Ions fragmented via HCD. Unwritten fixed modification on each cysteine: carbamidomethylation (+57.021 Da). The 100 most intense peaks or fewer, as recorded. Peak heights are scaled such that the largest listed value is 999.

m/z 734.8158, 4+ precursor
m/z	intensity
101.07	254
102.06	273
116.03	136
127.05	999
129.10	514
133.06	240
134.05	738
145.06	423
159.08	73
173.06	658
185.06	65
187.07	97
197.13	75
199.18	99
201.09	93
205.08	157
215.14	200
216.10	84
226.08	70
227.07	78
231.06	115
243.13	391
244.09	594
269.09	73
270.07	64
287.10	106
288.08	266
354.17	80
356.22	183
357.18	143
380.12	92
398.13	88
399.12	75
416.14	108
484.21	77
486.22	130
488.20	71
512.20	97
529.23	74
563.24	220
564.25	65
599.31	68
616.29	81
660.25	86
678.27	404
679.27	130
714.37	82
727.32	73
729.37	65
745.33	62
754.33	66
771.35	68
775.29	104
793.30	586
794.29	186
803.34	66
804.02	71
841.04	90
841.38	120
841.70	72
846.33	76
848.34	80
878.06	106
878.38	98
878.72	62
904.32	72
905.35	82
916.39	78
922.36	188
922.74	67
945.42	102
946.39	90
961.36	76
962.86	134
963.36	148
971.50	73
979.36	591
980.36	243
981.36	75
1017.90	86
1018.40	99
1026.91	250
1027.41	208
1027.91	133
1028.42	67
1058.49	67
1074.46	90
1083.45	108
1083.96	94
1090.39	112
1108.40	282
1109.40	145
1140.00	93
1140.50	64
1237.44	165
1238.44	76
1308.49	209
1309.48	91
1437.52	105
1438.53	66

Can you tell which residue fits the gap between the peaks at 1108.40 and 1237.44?
Spacing 129.04 -> glutamate (E), residue mass 129.04.

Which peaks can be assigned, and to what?
134.05 (y1 +N[Deamidated]); 205.08 (y2 +A); 563.24 (y5 +RDS); 678.27 (y6 +D); 793.30 (y7 +D); 979.36 (y9 +GE); 1108.40 (y10 +E); 1237.44 (y11 +E); 1308.49 (y12 +A); 1437.52 (y13 +E); 905.35 (y16²⁺ +DEK); 962.86 (y17²⁺ +D); 1026.91 (y18²⁺ +K); 1083.45 (y19²⁺ +I); 1140.00 (y20²⁺ +L); 803.34 (y21³⁺ +E); 841.04 (y22³⁺ +L); 173.06 (b2 +GD); 288.08 (b3 +D); 416.14 (b4 +Q); 529.23 (b5 +L); 771.35 (b7 +EL); 116.03 (y1-H2O); 187.07 (y2-H2O); 775.29 (y7-H2O); 904.32 (y8-H2O); 1090.39 (y10-H2O); 1017.90 (y18-H2O²⁺); 270.07 (b3-H2O); 398.13 (b4-H2O); 399.12 (b4-NH3); 512.20 (b5-NH3); 754.33 (b7-NH3); 145.06 (a2); 159.08 (internal SA); 201.09 (internal EA); 215.14 (internal LE-CO); 216.10 (internal DQ-CO); 231.06 (internal DD); 243.13 (internal LE); 244.09 (internal DQ); 356.22 (internal LEL); 357.18 (internal DQL); 486.22 (internal DQLE); 488.20 (internal KDDE); 101.07 (immonium Q); 102.06 (immonium E); 679.27 (y6 13C); 794.29 (y7 13C); 841.38 (y22³⁺ 13C); 841.70 (y22³⁺ 13C2); 963.36 (y17²⁺ 13C); 980.36 (y9 13C); 981.36 (y9 13C2); 1018.40 (y18-H2O²⁺ 13C); 1027.41 (y18²⁺ 13C); 1027.91 (y18²⁺ 13C2); 1028.42 (y18²⁺ 13C3); 1083.96 (y19²⁺ 13C); 1140.50 (y20²⁺ 13C); 1238.44 (y11 13C); 1309.48 (y12 13C); 1438.53 (y13 13C)

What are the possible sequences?
GDDQLELIKDDEKEAEEGEDDRDSAN[Deamidated], confident, 99%

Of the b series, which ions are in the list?
b2, b3, b4, b5 and b7.

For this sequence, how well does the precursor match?
The error is +0.5 ppm relative to the theoretical m/z of 734.8154.